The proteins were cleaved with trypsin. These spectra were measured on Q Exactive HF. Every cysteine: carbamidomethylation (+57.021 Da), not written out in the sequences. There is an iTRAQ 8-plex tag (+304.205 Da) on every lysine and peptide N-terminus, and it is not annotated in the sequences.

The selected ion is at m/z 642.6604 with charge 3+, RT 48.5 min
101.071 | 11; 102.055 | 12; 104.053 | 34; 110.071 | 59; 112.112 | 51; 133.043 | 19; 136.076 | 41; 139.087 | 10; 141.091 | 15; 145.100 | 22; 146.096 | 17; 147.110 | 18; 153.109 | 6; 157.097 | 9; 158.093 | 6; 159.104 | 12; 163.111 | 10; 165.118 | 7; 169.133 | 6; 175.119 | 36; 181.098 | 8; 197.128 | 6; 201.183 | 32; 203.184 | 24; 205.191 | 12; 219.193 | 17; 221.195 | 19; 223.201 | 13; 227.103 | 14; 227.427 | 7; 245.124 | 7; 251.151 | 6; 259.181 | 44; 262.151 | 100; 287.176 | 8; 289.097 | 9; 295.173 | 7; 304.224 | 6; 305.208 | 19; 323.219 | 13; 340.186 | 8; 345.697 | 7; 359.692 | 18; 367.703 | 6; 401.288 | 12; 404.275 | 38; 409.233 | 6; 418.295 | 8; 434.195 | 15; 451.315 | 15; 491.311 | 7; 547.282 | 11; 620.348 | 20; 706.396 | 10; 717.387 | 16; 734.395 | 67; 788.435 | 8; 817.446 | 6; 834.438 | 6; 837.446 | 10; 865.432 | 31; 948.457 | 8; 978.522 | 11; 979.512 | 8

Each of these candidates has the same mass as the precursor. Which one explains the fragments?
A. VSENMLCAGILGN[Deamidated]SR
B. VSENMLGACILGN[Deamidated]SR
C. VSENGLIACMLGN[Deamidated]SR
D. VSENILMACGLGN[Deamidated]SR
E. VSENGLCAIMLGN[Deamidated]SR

A - VSENMLCAGILGN[Deamidated]SR.

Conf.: 0.99
Matched peaks:
262.151	y(2)
734.395	b(4)
404.275	b(1)
175.119	y(1)
104.053	imm(M)
865.432	b(5)
620.348	b(3)
133.043	imm(C(cam))
717.387	y(7)
434.195	y(4)
102.055	imm(E)
547.282	y(5)
978.522	b(6)
837.446	a(5)
289.097	int. CAG
788.435	y(8)
948.457	y(9)
491.311	b(2)
245.124	y(2)-17
158.093	y(1)-17